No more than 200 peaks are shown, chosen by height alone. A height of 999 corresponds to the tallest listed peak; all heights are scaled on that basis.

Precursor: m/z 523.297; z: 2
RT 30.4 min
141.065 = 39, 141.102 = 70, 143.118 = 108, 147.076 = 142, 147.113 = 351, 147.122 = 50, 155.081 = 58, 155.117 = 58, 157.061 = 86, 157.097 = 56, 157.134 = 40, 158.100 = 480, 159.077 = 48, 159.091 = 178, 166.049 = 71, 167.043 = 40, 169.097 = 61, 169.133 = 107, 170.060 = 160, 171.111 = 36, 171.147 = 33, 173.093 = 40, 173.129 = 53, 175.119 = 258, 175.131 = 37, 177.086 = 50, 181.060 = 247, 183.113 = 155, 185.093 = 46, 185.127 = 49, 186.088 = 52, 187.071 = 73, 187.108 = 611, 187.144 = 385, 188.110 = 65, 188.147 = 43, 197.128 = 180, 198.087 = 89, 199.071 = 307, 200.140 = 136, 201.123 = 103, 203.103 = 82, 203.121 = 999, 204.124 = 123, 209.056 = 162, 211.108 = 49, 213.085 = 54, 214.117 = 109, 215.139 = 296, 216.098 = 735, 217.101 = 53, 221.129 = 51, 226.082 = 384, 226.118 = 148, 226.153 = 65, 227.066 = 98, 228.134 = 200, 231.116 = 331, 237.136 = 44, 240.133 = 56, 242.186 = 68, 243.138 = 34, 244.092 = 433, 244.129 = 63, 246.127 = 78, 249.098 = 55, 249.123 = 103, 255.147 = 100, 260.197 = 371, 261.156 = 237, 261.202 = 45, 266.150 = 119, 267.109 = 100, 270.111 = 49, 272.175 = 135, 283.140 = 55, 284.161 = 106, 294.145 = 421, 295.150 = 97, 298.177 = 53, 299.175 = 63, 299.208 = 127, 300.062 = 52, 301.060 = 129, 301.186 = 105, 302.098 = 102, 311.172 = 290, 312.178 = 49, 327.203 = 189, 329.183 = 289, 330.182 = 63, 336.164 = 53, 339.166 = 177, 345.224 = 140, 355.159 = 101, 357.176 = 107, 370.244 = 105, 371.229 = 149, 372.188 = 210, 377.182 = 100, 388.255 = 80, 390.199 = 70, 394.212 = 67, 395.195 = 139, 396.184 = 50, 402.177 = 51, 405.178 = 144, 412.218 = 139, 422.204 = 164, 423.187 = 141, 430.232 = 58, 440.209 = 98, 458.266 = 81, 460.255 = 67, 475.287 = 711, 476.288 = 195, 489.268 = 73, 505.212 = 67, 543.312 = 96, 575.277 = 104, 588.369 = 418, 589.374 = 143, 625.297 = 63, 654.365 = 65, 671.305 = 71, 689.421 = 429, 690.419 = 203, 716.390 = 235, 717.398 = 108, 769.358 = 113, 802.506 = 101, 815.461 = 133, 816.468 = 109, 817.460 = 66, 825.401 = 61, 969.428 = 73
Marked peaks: 147.113 = y1 | 260.197 = y2 | 388.255 = y3 | 475.287 = y4 | 588.369 = y5 | 689.421 = y6 | 802.506 = y7 | 244.092 = b2 | 357.176 = b3 | 242.186 = y2-H2O | 370.244 = y3-H2O | 371.229 = y3-NH3 | 226.082 = b2-H2O | 227.066 = b2-NH3 | 339.166 = b3-H2O | 440.209 = b4-H2O | 216.098 = a2 | 329.183 = a3 | 430.232 = int TISQ | 217.101 = a2 isotope | 261.202 = y2 isotope | 476.288 = y4 isotope | 589.374 = y5 isotope | 690.419 = y6 isotope
Ranked matches:
#1 ENLTISQIK | very strong, 99%
Elemental formula: C45H80N12O16
Monoisotopic mass: 1044.5815 Da
Taxon: Madurella mycetomatis
Precursor neutral mass: 1044.579 Da
Stretches of unproven order: E1-N2

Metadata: The sample derives from Madurella mycetomatis. Proteolysis: trypsin. The spectra come from Q Exactive, and fragmentation was by HCD.